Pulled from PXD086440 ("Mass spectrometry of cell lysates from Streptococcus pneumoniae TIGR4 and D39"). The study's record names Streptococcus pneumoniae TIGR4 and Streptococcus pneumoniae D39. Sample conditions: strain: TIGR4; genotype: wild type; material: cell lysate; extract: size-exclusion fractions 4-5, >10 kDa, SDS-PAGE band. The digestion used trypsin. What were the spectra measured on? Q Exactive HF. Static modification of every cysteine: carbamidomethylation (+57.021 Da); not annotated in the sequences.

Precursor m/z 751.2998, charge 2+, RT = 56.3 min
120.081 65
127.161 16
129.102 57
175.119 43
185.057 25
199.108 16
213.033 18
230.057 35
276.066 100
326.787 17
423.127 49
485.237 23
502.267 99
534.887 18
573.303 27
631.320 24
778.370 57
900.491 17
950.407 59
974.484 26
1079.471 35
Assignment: CDFEGDFEPTER (secure, 99%)
Molecular formula: C63H88N16O25S | Theoretical neutral mass: 1500.5827 Da | Mass error: +1.5 ppm | Matched intensity: 66% | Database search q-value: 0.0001 | Taxon: Streptococcus pneumoniae | Neutral mass: 1500.585 Da | Residues the ladder does not order: C1-D2, G5-D6, F7-E8, P9-E11
Fragment matches: immonium F 120.08; y(1) 175.12; internal-PT 199.11; b(2) 276.07; b(3) 423.13; y(4)-NH3 485.24; y(4) 502.27; y(6) 778.37; y(8) 950.41; y(9) 1079.47